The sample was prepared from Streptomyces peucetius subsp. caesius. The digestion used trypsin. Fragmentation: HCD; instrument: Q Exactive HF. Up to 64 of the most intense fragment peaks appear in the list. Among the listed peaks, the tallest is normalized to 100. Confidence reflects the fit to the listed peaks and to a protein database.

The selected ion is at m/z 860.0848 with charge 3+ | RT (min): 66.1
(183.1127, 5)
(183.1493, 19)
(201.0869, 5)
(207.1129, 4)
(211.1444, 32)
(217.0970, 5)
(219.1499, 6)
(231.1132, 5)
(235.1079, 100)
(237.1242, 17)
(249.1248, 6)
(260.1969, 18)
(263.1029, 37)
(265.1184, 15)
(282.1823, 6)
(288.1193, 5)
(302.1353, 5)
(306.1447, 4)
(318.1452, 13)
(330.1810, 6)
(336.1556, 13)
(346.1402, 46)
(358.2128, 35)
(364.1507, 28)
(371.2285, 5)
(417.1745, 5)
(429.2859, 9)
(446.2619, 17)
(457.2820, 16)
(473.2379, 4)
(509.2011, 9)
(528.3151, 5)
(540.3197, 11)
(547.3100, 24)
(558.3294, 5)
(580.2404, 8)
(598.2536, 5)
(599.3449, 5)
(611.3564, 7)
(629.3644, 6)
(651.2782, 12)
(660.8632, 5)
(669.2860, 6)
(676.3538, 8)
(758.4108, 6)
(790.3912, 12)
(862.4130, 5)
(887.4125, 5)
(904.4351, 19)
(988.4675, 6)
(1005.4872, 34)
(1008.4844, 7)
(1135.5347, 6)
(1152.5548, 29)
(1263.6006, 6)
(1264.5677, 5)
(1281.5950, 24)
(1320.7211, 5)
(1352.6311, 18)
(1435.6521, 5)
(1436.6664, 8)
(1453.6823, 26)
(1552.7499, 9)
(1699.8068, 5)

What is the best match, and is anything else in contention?
DFTYAAPLFVTAEFTNNETGEIK (prob. 0.99)

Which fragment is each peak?
260.1969: y2
446.2619: y4
547.3100: y5
676.3538: y6
790.3912: y7
904.4351: y8
1005.4872: y9
1152.5548: y10
1281.5950: y11
1352.6311: y12
1453.6823: y13
1552.7499: y14
1699.8068: y15
263.1029: b2
364.1507: b3
598.2536: b5
669.2860: b6
371.2285: y3-18
887.4125: y8-17
988.4675: y9-17
1135.5347: y10-17
1264.5677: y11-17
1436.6664: y13-17
346.1402: b3-18
509.2011: b4-18
580.2404: b5-18
651.2782: b6-18
1008.4844: b9-18
235.1079: a2
336.1556: a3
183.1493: PL-28 internal
201.0869: AE internal
211.1444: PL internal
231.1132: FT-18 internal
237.1242: TY-28 internal
249.1248: FT internal
265.1184: TY internal
282.1823: APL internal
288.1193: ETG internal
302.1353: TAE internal
306.1447: YAA internal
358.2128: PLF internal
457.2820: PLFV internal
558.3294: PLFVT internal
629.3644: PLFVTA internal